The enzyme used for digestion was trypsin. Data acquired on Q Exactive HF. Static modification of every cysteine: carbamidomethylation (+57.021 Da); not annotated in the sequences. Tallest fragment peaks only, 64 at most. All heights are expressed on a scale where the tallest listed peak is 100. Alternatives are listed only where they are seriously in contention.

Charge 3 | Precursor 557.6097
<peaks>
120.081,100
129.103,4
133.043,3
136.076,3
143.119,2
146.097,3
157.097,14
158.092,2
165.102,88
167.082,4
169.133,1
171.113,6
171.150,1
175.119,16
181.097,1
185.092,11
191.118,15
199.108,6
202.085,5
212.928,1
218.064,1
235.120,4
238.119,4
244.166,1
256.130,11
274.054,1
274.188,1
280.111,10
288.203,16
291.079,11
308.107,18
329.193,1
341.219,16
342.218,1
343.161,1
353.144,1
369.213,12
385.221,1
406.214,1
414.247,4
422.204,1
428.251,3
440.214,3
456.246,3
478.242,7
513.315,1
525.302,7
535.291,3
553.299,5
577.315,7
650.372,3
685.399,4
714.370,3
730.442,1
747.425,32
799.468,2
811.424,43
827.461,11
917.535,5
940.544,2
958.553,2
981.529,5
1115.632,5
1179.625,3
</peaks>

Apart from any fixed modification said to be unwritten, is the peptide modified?
Yes. What should be reported: oxidation on M13.

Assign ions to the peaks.
175.119 y1+ +R, 274.188 y2+ +V, 478.242 y4+ +GM[Oxidation], 577.315 y5+ +V, 714.370 y6+ +H, 811.424 y7+ +P, 406.214 y7++, 981.529 y9+ +GL, 1179.625 y11+ +PT, 308.107 b2+ +FC, 158.092 y1-NH3+, 414.247 y4-CH4SO+, 513.315 y5-CH4SO+, 650.372 y6-CH4SO+, 747.425 y7-CH4SO+, 917.535 y9-CH4SO+, 1115.632 y11-CH4SO+, 280.111 a2+, 238.119 int PTG-H2O, 256.130 int PTG, 343.161 int SPTG, 369.213 int PTGL, 440.214 int PSPTG, 553.299 int PSPTGL, 120.081 F immonium, 133.043 C(cam) immonium

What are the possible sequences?
FCPSPTGLPHVGM[Oxidation]VR
Match probability: 0.99

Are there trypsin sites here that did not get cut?
No missed cleavages.

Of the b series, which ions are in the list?
b2.

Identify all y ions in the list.
y1, y2, y4, y5, y6, y7, y9 and y11.

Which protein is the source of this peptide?
Glutamate--tRNA ligase (gltX, A0A4Y4B246, Microbacterium maritypicum), residues 20 to 34.